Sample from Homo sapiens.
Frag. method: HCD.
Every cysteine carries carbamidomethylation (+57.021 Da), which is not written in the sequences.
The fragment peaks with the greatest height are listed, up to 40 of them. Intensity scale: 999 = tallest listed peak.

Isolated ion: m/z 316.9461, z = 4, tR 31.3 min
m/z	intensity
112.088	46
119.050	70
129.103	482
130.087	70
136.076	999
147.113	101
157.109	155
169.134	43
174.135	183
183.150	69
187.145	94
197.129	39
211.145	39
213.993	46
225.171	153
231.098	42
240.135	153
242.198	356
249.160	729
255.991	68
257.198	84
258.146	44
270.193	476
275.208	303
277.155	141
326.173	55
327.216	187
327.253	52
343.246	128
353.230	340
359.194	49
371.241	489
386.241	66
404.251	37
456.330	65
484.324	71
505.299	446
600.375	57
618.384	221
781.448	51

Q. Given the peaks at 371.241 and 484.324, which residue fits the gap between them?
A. The gap equals 113.083 and corresponds to leucine or isoleucine (L/I), which has a residue mass of 113.084.

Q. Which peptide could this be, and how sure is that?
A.
- RITLYLTEKK 99%

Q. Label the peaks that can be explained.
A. 136.076: Imm-Y; 249.160: internal LY-28; 371.241: b3; 129.103: y1-18; 270.193: b2; 505.299: y4; 242.198: a2; 353.230: b3-18; 275.208: y2; 618.384: y5; 240.135: internal EK-18; 277.155: internal LY; 343.246: a3; 147.113: y1; 257.198: y2-18; 484.324: b4; 130.087: y1-17; 386.241: y3-18; 456.330: a4; 600.375: y5-18; 781.448: y6; 359.194: internal TEK; 112.088: Imm-R-17; 258.146: internal EK; 231.098: internal TE; 404.251: y3

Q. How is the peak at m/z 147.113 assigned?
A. m/z 147.113 is labelled y1, which refers to the last residue (K), charge 1+.